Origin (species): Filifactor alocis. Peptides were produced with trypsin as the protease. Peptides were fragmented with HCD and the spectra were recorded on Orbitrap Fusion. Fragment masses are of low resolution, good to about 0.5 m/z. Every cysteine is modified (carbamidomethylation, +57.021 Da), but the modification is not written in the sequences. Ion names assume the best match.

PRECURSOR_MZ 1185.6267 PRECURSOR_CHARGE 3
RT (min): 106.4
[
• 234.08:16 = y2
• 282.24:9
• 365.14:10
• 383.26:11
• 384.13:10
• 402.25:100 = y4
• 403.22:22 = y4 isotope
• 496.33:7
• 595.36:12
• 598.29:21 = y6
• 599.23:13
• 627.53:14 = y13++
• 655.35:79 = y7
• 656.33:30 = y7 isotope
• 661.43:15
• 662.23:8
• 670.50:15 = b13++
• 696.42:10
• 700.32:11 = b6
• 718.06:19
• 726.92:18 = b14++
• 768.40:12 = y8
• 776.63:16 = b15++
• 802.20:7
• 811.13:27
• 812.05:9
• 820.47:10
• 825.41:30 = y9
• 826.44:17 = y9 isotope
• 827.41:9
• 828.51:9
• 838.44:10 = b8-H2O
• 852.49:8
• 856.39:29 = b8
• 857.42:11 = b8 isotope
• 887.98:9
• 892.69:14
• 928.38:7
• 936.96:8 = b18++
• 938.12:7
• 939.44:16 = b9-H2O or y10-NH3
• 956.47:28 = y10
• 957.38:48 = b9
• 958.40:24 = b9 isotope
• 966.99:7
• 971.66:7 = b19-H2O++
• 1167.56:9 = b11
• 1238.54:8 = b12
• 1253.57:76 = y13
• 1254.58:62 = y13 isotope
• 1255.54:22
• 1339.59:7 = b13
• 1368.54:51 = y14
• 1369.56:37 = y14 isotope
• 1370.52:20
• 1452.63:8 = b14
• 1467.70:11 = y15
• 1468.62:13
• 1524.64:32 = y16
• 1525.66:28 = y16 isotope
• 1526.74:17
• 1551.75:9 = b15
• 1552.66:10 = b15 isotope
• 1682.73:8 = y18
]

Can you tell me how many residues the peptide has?
Its length is 36 residues.

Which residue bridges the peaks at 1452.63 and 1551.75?
Measured gap 99.12 versus residue mass 99.07: a match to valine (V).

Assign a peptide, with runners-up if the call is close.
* EKAEELGVTPLATIVSYASAGVDPSIMGIGPVPASK [near certain]

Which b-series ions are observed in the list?
b6, b8, b9, b11, b12, b13, b14, b15 and b18.

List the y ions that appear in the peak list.
y2, y4, y6, y7, y8, y9, y10, y13, y14, y15, y16 and y18.

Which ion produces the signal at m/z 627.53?
m/z 627.53 is identified as y13++, representing the last 13 residues (PSIMGIGPVPASK), charge 2+.